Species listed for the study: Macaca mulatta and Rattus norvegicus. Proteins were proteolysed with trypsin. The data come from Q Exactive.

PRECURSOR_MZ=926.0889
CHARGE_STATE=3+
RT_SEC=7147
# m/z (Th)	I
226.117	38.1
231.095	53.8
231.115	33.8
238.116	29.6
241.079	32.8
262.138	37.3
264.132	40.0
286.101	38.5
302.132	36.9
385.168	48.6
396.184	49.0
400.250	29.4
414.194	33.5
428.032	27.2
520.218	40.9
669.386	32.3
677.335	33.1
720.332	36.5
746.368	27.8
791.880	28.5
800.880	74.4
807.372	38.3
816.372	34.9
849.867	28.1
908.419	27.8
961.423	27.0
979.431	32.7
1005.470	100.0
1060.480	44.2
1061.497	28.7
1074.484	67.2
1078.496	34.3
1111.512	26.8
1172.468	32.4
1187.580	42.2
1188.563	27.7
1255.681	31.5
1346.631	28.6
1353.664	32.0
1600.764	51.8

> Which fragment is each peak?
262.138 (y2), 520.218 (y4), 720.332 (y6), 807.372 (y7), 908.419 (y8), 1005.470 (y9), 1172.468 (y10), 849.867 (y16++), 231.095 (b2), 302.132 (b3), 816.372 (b8), 979.431 (b9), 1078.496 (b10), 1074.484 (y10-H3PO4), 1187.580 (y11-H3PO4), 1600.764 (y16-H3PO4), 800.880 (y16-H3PO4++), 385.168 (b4-H2O), 961.423 (b9-H2O), 1060.480 (b10-H2O), 1061.497 (b10-NH3), 414.194 (int QGLD)

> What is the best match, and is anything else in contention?
TEATQGLDYVPSAGTIS[Phospho]PTSSLEEDK (0.99)